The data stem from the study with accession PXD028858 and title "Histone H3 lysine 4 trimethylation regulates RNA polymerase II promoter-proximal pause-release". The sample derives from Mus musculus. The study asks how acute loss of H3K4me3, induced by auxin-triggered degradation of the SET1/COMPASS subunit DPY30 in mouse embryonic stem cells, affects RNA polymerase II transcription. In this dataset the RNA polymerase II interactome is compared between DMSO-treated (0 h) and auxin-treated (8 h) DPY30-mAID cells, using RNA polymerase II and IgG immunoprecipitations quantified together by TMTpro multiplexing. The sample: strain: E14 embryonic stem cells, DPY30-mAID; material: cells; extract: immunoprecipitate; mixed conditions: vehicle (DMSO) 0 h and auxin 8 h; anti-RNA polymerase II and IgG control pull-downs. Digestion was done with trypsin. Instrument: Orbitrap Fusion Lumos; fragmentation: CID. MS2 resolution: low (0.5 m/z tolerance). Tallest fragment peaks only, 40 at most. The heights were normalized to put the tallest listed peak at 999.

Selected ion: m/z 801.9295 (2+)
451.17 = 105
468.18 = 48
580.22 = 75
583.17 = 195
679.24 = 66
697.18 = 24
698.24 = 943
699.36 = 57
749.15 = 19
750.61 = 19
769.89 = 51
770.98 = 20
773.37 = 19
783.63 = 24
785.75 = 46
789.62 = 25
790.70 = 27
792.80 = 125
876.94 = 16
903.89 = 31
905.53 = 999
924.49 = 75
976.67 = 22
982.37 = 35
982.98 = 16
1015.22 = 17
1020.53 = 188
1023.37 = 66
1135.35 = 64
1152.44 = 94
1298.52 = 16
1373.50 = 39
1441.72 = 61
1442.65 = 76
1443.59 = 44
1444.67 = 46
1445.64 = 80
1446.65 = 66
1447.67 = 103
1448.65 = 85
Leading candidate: [TMTpro]-YDDPEVQ[Deamidated]K[TMTpro]
Reliability: confident, 99%
Elemental formula: C59[13C]14H113N11[15N]4O24
Precursor mass error: +0.7 ppm
Explained intensity: 74%
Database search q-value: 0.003
Species: Mus musculus
Residues the ladder does not order: P4-E5
Fragment matches: 451.17 -> y1, 580.22 -> y2, 679.24 -> y3, 905.53 -> y5, 1020.53 -> y6, 468.18 -> b1, 583.17 -> b2, 698.24 -> b3, 924.49 -> b5, 1023.37 -> b6, 1152.44 -> b7, 792.80 -> precursor-H2O++, 699.36 -> b3 M+1